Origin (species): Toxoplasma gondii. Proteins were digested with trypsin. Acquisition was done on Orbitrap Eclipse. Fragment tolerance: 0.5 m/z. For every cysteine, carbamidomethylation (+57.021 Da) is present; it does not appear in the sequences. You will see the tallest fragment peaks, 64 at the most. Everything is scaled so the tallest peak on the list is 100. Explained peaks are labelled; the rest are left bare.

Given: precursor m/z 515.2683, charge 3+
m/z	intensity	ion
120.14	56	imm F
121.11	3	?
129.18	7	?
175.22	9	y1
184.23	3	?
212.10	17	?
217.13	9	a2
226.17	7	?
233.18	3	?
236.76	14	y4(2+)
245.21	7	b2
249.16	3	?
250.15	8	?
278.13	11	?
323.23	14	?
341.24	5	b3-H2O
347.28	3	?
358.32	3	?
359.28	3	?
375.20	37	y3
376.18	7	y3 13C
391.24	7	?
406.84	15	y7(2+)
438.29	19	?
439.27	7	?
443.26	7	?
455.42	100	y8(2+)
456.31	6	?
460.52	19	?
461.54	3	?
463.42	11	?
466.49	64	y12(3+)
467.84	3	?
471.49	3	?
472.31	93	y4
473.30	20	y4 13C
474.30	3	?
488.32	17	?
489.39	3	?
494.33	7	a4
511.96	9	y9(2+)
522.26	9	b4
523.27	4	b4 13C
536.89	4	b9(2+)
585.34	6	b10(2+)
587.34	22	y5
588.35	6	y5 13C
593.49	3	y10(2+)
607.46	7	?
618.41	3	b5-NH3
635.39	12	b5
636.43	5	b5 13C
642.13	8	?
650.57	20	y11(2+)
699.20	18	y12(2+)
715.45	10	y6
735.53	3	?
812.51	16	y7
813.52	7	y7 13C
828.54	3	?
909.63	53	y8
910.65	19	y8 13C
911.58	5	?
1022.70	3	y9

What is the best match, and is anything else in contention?
FPNYIPPKDPAER (99%)

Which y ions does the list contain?
y1, y3, y4, y5, y6, y7, y8, y9, y10, y11 and y12.

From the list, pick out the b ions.
b2, b4, b5, b9 and b10.

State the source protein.
Ubiquinol-cytochrome c reductase hinge protein, putative (TGME49_320140, A0A125YU99), residues 13 to 25.